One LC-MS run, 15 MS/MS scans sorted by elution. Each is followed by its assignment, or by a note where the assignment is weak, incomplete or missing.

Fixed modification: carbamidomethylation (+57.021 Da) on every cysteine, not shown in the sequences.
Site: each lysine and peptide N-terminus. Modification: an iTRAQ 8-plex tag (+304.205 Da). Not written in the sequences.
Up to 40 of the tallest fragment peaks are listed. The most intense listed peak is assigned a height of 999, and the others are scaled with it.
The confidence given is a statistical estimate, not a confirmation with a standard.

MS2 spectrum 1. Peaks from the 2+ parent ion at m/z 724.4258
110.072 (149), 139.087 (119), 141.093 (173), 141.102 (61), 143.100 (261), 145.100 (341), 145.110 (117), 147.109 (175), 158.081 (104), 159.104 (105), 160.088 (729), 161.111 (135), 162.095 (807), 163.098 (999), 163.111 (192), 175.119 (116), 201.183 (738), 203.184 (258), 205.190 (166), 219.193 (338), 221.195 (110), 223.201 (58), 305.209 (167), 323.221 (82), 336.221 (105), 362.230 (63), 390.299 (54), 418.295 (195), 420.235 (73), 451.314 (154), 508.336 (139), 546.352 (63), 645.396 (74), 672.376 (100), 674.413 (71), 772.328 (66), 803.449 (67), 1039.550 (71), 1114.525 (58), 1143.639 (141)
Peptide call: LQGAEHGK
Confidence in the match: 0.90
Backbone bonds with an ion: 6 of 7 | Species: Homo sapiens | Observed mass: 1446.837 Da
Marked peaks:
418.295 b1
305.209 tag ion
451.314 y1
110.072 imm. H
508.336 y2
645.396 y3
674.413 b4
803.449 b5
546.352 b2
390.299 a1

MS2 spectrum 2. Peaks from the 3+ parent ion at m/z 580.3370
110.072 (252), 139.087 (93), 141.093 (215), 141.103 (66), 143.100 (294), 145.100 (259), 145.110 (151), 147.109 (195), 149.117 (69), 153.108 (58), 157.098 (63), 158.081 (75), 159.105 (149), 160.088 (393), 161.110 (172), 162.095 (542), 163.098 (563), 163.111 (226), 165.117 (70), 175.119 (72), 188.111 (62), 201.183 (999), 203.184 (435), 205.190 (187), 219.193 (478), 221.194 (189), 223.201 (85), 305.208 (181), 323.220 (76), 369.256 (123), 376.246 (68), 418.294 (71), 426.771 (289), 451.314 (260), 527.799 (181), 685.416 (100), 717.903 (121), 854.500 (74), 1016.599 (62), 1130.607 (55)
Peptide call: KDSDSFK
Confidence in the match: 0.90
Backbone bonds with an ion: 4 of 6 | Species: Homo sapiens | Observed mass: 1737.989 Da
Marked peaks:
426.771 b2^2+
451.314 y1
305.208 tag ion
527.799 b4^2+
369.256 b1^2+
685.416 y3

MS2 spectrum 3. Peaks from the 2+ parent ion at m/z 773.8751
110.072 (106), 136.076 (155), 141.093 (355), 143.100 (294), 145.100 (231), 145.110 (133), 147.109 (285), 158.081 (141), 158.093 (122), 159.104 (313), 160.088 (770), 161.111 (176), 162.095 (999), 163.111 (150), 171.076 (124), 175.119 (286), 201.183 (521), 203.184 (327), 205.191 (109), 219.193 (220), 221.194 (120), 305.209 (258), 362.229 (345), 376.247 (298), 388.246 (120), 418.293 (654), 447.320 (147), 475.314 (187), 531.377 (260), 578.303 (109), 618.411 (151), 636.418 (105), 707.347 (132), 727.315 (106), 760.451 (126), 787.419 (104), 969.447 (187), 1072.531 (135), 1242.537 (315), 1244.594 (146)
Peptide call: TGDEITYQCR
Confidence in the match: 0.90
Backbone bonds with an ion: 4 of 9 | Species: Homo sapiens | Observed mass: 1545.736 Da
Marked peaks:
175.119 y1
305.209 tag ion
969.447 y7
136.076 imm. Y
707.347 b4
158.093 y1-NH3
578.303 b3
727.315 y5

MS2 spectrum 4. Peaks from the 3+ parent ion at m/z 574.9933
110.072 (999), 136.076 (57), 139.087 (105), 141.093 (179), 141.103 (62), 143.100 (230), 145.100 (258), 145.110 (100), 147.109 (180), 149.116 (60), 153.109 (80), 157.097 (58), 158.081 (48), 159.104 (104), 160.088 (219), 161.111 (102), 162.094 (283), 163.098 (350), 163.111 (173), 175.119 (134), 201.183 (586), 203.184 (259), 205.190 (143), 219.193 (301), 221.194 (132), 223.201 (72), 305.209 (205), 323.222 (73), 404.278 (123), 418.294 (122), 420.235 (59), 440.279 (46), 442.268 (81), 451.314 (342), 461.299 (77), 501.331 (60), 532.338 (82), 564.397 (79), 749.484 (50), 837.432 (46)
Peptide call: PFSNSHNALK
Confidence in the match: 0.90
Backbone bonds with an ion: 4 of 9 | Species: Homo sapiens | Observed mass: 1721.958 Da
Marked peaks:
110.072 imm. H
451.314 y1
564.397 y2
749.484 y4
837.432 b5

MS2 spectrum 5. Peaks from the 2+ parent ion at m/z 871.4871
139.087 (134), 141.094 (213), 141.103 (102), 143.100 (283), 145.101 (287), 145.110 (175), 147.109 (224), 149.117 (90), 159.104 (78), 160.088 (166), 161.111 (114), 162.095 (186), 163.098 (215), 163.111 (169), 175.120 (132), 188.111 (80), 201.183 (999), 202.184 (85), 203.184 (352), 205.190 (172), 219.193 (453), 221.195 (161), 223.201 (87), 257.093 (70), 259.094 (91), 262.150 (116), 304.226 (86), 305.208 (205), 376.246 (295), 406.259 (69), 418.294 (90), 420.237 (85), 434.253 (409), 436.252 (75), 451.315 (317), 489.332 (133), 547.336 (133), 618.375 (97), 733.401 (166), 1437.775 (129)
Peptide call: ELADESQTLK
Confidence in the match: 0.98
Backbone bonds with an ion: 5 of 9 | Species: Homo sapiens | Observed mass: 1740.960 Da
Marked peaks:
434.253 b1
451.315 y1
733.401 b4
547.336 b2
618.375 b3
406.259 a1

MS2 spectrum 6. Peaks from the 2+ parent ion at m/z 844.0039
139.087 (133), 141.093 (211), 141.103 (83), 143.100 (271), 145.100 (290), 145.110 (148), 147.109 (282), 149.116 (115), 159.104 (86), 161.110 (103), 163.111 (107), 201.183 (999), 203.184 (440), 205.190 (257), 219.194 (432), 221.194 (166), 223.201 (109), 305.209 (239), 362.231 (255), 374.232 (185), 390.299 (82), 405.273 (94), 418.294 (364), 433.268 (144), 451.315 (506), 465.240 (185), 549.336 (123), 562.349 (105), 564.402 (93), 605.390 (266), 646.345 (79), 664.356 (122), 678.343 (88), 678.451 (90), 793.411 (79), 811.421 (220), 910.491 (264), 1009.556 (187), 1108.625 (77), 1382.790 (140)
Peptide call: GASGSFVVVQK
Confidence in the match: 0.99
Backbone bonds with an ion: 8 of 10 | Species: Homo sapiens | Observed mass: 1685.993 Da
Marked peaks:
451.315 y1
910.491 b7
362.231 b1
305.209 tag ion
811.421 b6
1009.556 b8
433.268 b2
664.356 b5
562.349 y2-NH3
405.273 a2
793.411 b6-H2O
646.345 b5-H2O
1108.625 b9

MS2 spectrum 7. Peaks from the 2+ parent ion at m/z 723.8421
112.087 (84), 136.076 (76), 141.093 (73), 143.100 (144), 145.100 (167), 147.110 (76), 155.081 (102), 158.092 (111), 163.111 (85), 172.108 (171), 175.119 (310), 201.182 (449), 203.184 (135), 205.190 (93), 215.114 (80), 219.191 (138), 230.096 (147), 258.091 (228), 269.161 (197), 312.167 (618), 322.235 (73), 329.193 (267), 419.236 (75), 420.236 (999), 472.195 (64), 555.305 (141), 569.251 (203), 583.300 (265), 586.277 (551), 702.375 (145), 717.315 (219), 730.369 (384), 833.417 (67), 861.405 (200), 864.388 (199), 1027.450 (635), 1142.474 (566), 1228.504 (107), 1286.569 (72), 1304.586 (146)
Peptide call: DYFMPCPGR
Confidence in the match: 0.99
Backbone bonds with an ion: 6 of 8 | Species: Homo sapiens | Observed mass: 1445.670 Da
Marked peaks:
420.236 b1
1027.450 y8
312.167 y3-NH3
586.277 y5
730.369 b3
175.119 y1
329.193 y3
583.300 b2
258.091 internal PC
717.315 y6
569.251 y5-NH3
861.405 b4
864.388 y7
230.096 internal PC-CO
702.375 a3
555.305 a2
158.092 y1-NH3
155.081 internal PG
112.087 imm. R-NH3
215.114 y2-NH3
136.076 imm. Y
833.417 a4
472.195 y4-NH3

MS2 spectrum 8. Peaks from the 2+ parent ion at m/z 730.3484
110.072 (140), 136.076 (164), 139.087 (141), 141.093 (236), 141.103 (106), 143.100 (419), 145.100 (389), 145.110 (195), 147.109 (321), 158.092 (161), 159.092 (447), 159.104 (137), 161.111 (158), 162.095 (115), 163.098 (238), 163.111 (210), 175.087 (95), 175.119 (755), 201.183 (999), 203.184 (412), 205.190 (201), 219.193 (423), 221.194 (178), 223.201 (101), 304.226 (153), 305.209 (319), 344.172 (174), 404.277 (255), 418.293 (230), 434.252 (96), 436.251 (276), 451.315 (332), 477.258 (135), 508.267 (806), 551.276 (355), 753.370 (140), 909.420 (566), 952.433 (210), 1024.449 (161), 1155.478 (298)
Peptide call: MDGQTDFWR
Confidence in the match: 0.98
Backbone bonds with an ion: 4 of 8 | Species: Homo sapiens | Observed mass: 1458.682 Da
Marked peaks:
508.267 y3
175.119 y1
909.420 y7
159.092 imm. W
551.276 b2
436.251 b1
952.433 b6
344.172 y2-NH3
1024.449 y8
158.092 y1-NH3

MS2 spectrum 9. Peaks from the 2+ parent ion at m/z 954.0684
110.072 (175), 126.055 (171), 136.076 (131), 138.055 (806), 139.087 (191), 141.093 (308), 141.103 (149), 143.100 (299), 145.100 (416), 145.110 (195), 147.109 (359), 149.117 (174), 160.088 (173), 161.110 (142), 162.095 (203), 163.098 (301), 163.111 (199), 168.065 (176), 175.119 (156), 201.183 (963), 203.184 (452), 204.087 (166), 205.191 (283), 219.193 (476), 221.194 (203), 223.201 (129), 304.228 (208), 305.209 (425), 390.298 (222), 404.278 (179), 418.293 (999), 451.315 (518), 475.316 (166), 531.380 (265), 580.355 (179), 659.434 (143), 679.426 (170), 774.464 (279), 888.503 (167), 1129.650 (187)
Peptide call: ILQDGGLQVVEK
Confidence in the match: 0.99
Backbone bonds with an ion: 9 of 11 | Species: Homo sapiens | Observed mass: 1906.122 Da
Marked peaks:
418.293 b1
451.315 y1
305.209 tag ion
774.464 b4
531.380 b2
390.298 a1
1129.650 b8
580.355 y2
679.426 y3
888.503 b6
659.434 b3

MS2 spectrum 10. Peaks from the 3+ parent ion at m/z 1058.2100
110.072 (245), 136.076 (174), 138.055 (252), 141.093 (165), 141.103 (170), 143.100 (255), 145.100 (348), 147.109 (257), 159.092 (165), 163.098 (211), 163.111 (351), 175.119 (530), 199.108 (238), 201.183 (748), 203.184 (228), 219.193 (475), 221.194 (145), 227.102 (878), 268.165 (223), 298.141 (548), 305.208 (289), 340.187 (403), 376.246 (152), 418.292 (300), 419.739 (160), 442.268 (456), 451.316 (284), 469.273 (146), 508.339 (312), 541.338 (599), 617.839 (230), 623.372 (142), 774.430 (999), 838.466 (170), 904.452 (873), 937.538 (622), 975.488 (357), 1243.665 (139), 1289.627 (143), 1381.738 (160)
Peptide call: HVPEAVPEAFPELYWQAPPSYLGDR
Confidence in the match: 0.90
Backbone bonds with an ion: 10 of 24 | Species: Homo sapiens | Observed mass: 3171.608 Da
Marked peaks:
904.452 y8
937.538 b6
541.338 b2
298.141 internal PEA
175.119 y1
442.268 b1
340.187 internal PEL
975.488 y9
110.072 imm. H
617.839 b9^2+
268.165 internal AVP
136.076 imm. Y
838.466 b5
159.092 imm. W
419.739 b5^2+
1381.738 b10
469.273 b6^2+
1289.627 y11

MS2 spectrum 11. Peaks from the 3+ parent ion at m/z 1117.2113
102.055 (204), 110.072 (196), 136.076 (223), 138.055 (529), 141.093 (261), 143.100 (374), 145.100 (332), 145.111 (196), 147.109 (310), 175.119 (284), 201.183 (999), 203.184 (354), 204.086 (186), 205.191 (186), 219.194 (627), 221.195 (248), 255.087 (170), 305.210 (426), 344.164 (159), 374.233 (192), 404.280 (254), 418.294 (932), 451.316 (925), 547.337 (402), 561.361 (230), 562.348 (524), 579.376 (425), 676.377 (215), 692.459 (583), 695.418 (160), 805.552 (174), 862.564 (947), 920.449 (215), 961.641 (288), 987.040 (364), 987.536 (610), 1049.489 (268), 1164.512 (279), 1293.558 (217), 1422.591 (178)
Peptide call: LEEEDEDEEDGESGCTFLVGLIQK
Confidence in the match: 0.99
Backbone bonds with an ion: 14 of 23 | Species: Homo sapiens | Observed mass: 3348.612 Da
Marked peaks:
862.564 y5
418.294 b1
451.316 y1
692.459 y3
562.348 y2-NH3
305.210 tag ion
579.376 y2
547.337 b2
961.641 y6
1164.512 b7
1049.489 b6
561.361 y2-H2O
1293.558 b8
676.377 b3
920.449 b5
102.055 imm. E
1422.591 b9
805.552 y4

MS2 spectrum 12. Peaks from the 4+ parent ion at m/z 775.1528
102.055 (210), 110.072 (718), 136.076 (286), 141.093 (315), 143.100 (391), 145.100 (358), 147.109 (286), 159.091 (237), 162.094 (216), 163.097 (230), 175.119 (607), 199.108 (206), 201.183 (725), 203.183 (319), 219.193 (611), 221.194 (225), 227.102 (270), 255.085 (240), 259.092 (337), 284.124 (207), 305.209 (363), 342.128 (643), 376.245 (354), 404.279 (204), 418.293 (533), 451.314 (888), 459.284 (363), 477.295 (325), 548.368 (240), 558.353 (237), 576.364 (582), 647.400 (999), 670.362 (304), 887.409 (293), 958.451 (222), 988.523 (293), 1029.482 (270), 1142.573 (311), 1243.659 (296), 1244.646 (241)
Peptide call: ATVAPEDVSEVIFGHVLAAGCGQNPVR
Confidence in the match: 0.90
Backbone bonds with an ion: 11 of 26 | Species: Homo sapiens | Observed mass: 3096.582 Da
Marked peaks:
647.400 b4
110.072 imm. H
342.128 internal PED
175.119 y1
576.364 b3
459.284 b2-H2O
305.209 tag ion
376.245 b1
477.295 b2
1142.573 y11
670.362 y6
887.409 y8
988.523 b7
227.102 internal PE
1029.482 y10
548.368 a3
558.353 b3-H2O
958.451 y9
102.055 imm. E
199.108 internal PE-CO

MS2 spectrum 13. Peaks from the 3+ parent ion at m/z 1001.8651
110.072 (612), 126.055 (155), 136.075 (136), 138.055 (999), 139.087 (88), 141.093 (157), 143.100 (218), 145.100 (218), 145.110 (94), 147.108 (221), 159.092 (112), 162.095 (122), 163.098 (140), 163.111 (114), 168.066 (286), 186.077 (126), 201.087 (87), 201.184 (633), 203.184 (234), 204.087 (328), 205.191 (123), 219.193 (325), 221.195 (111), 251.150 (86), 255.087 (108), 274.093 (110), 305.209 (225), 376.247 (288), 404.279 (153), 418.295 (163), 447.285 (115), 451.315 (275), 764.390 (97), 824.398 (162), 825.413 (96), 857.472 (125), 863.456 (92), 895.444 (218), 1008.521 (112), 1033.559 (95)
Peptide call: LGCEVLGVSVDSQFTHLAWINTPR
Confidence in the match: 0.60
Observed mass: 3002.573 Da
Marked peaks:
110.072 imm. H
305.209 tag ion
418.295 b1
159.092 imm. W
1008.521 b16-H2O^2+
764.390 b4
1033.559 b7
863.456 b5

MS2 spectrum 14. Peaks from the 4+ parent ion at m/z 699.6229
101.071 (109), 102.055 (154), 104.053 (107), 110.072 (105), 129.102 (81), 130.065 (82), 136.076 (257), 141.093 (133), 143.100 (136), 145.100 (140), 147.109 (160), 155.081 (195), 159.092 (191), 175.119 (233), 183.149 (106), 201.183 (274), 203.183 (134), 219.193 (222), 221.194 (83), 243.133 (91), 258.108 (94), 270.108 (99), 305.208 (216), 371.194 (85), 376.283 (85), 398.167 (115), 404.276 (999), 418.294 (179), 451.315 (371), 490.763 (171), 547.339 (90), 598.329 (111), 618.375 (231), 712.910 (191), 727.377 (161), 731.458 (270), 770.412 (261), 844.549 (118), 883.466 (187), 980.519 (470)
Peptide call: VPGDQTSTIIQELEPGVEYFIR
Confidence in the match: 0.90
Backbone bonds with an ion: 6 of 21 | Species: Homo sapiens | Observed mass: 2794.462 Da
Marked peaks:
404.276 b1
980.519 y8
136.076 imm. Y
175.119 y1
883.466 y7
490.763 y8^2+
727.377 y5
102.055 imm. E
398.167 internal PGDQ
598.329 y4
101.071 imm. Q
270.108 internal PGD
376.283 a1
371.194 internal IQE

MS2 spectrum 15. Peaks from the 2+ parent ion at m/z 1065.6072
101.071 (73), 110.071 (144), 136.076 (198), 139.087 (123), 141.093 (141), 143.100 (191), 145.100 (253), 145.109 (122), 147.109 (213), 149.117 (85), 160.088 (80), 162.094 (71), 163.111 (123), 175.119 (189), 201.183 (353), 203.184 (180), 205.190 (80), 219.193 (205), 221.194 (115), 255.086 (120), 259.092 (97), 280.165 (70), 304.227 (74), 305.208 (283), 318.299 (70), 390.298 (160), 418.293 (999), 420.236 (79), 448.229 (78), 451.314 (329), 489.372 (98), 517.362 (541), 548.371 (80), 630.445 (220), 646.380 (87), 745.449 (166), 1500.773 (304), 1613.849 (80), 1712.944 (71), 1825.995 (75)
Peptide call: LVLPSLLAALEEESWR
Confidence in the match: 0.90
Backbone bonds with an ion: 5 of 15 | Species: Homo sapiens | Observed mass: 2129.200 Da
Marked peaks:
418.293 b1
517.362 b2
1500.773 y13
630.445 b3
175.119 y1
390.298 a1
489.372 a2
1613.849 y14
448.229 y3
1712.944 y15

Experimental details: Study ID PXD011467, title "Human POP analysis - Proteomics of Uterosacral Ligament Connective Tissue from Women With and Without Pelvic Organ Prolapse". Origin (species): Homo sapiens. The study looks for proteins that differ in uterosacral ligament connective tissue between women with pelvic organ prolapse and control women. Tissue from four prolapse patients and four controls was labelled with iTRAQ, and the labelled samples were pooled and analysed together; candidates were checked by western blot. Conditions of this sample: material: uterosacral ligament connective tissue. Protease used: trypsin. Spectra were acquired on Q Exactive.